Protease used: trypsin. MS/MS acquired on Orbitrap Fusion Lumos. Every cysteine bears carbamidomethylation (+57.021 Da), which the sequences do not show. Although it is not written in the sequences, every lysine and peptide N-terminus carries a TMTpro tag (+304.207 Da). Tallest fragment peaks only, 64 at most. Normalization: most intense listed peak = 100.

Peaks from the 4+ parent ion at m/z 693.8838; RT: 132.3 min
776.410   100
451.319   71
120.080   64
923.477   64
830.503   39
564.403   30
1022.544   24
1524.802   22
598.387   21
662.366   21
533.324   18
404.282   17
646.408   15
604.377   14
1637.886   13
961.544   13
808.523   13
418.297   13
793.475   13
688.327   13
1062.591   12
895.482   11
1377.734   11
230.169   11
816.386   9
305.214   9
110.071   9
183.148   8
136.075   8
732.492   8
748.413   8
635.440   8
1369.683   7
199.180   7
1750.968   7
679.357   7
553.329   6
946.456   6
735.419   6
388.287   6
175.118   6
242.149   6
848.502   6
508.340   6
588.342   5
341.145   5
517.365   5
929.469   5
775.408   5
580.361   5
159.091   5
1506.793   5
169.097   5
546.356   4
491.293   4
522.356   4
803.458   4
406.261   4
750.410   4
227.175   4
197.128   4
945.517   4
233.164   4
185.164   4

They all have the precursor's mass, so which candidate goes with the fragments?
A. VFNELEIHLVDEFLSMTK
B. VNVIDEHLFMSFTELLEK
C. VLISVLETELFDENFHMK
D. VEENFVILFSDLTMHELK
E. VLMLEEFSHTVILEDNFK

D, that is, VEENFVILFSDLTMHELK. For the b and y ions, the match counts are 3 for A, 3 for B, 3 for C, 16 for D and 4 for E.

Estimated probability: 99%
Interpreted peaks:
451.319,y1
564.403,y2
830.503,y4
961.544,y5
1062.591,y6
588.342,y7^2+
1377.734,y9
1524.802,y10
1637.886,y11
1750.968,y12
404.282,b1
533.324,b2
662.366,b3
776.410,b4
923.477,b5
1022.544,b6
1506.793,y10-18
748.413,a4
895.482,a5
199.180,internal IL-28
227.175,internal IL
110.071,immonium H
120.080,immonium F
305.214,tag ion